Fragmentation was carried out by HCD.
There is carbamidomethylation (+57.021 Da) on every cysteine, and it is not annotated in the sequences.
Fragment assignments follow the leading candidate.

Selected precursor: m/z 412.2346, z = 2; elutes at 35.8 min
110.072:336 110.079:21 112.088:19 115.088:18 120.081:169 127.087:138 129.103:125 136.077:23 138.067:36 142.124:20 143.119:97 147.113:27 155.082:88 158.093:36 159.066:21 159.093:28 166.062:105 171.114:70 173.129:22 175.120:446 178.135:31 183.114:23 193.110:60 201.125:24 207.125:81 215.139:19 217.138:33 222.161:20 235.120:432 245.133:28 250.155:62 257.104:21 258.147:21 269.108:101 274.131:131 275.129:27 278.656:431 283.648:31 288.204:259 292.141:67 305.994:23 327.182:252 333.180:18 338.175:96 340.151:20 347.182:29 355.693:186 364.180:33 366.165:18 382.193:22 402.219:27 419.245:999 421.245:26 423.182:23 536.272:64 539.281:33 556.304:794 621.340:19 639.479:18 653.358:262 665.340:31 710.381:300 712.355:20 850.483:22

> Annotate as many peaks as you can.
110.072 imm. H; 112.088 imm. R-NH3; 127.087 internal GP-CO; 143.119 a2+; 155.082 internal GP; 158.093 y1-NH3+; 171.114 b2+; 175.120 y1+; 207.125 internal PH-CO; 217.138 internal ML-CO; 235.120 internal PH; 245.133 internal ML; 250.155 b3-H2O+; 269.108 internal HM; 278.656 y4++; 288.204 y2+; 292.141 internal GPH; 327.182 y5++; 347.182 y6-NH3++; 355.693 y6++; 382.193 internal HML; 402.219 y3-NH3+; 419.245 y3+; 423.182 internal GPHM; 536.272 b5+; 539.281 y4-NH3+; 556.304 y4+; 653.358 y5+; 710.381 y6+

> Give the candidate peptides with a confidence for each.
{"LGPHMLR": "99%"}